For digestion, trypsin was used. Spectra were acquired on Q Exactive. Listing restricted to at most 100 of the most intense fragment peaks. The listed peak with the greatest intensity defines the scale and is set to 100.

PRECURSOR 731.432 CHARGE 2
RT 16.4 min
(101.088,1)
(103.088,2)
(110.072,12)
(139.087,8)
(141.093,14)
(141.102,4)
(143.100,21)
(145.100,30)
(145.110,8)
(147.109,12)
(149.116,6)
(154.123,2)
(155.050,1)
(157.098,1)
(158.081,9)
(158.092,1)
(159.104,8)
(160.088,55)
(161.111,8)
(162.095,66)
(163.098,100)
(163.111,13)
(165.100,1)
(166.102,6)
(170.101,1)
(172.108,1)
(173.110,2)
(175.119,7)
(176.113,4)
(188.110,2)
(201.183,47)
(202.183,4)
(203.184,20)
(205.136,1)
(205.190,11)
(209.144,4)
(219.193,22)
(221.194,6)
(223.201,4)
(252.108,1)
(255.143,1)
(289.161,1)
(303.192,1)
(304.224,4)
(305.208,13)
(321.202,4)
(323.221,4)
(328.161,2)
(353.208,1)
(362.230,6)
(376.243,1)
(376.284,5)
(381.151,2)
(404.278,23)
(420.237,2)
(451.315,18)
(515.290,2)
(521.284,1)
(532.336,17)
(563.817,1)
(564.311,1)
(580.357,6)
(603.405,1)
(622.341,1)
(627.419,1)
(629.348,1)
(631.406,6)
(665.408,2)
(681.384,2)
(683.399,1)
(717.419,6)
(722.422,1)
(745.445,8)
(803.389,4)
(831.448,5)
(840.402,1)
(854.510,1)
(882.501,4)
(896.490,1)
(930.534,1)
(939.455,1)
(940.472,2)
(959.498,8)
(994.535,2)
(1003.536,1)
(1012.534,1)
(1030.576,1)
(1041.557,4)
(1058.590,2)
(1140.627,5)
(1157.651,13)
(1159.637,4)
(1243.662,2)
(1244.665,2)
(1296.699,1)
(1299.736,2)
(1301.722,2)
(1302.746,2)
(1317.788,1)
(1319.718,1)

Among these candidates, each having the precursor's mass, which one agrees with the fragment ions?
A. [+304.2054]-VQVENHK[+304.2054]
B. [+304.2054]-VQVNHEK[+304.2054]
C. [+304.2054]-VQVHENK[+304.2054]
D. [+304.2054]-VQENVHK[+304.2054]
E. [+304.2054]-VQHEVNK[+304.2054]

The peptide is [+304.2054]-VQVNHEK[+304.2054] (B). Matched b and y ions by option: 7 for A, 11 for B, 7 for C, 5 for D and 5 for E.

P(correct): 99%
Peak labels: 451.315 [y1]; 580.357 [y2]; 717.419 [y3]; 831.448 [y4]; 930.534 [y5]; 1058.590 [y6]; 404.278 [b1]; 532.336 [b2]; 631.406 [b3]; 745.445 [b4]; 882.501 [b5]; 1041.557 [y6-NH3]; 521.284 [y6-NH3++]; 994.535 [b6-NH3]; 376.284 [a1]; 603.405 [a3]; 854.510 [a5]; 722.422 [precursor-H2O++]; 110.072 [imm H]